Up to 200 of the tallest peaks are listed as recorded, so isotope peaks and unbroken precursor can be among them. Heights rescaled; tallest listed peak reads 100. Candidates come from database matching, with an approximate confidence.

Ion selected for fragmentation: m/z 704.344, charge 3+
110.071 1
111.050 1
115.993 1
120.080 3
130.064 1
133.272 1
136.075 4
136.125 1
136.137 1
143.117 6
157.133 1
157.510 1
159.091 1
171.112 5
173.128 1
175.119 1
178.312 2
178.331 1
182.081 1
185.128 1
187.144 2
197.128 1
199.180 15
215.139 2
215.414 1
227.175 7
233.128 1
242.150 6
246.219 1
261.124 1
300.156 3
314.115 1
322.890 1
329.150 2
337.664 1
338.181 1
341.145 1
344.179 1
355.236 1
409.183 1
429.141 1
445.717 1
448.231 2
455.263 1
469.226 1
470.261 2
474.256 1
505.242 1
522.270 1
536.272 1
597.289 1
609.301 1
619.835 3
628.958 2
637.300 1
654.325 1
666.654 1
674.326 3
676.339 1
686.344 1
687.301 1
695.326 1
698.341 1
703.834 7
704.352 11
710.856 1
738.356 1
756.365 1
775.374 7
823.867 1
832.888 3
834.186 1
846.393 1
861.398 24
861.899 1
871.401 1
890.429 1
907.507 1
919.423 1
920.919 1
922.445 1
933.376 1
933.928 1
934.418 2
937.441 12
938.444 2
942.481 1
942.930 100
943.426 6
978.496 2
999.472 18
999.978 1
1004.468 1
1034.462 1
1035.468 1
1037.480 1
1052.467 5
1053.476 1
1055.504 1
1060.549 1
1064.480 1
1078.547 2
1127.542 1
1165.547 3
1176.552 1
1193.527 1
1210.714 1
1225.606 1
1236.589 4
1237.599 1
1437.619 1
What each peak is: 175.119 -> y1, 448.231 -> y3, 674.326 -> y5, 337.664 -> y5++, 775.374 -> y6, 922.445 -> y7, 1037.480 -> y8, 597.289 -> y9++, 710.856 -> y11++, 832.888 -> y13++, 861.398 -> y14++, 942.930 -> y15++, 628.958 -> y15+++, 999.472 -> y16++, 666.654 -> y16+++, 227.175 -> b2, 329.150 -> y5-NH3++, 1176.552 -> y9-NH3, 933.928 -> y15-H2O++, 934.418 -> y15-NH3++, 199.180 -> a2, 698.341 -> prec-H2O+++, 120.080 -> F immonium, 136.075 -> Y immonium, 159.091 -> W immonium, 861.899 -> y14++ isotope, 943.426 -> y15++ isotope, 999.978 -> y16++ isotope
Proposed peptide: ILYGDENIRDFTPESWR
Estimated probability: 0.90
Lower-ranked matches: nothing close
PTMs: none; Calculated monoisotopic mass: 2110.0120 Da; Explained intensity: 62%; Cleavages seen: 12 of 16; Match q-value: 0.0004; Stretches of unproven order: D5-E6, N7-I8, P13-E14, S15-W16

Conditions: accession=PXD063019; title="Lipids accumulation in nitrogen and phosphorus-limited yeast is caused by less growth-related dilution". Species listed for the study: Yarrowia lipolytica and Rhodotorula toruloides. Protease for the digest: trypsin. The fragmentation method was HCD.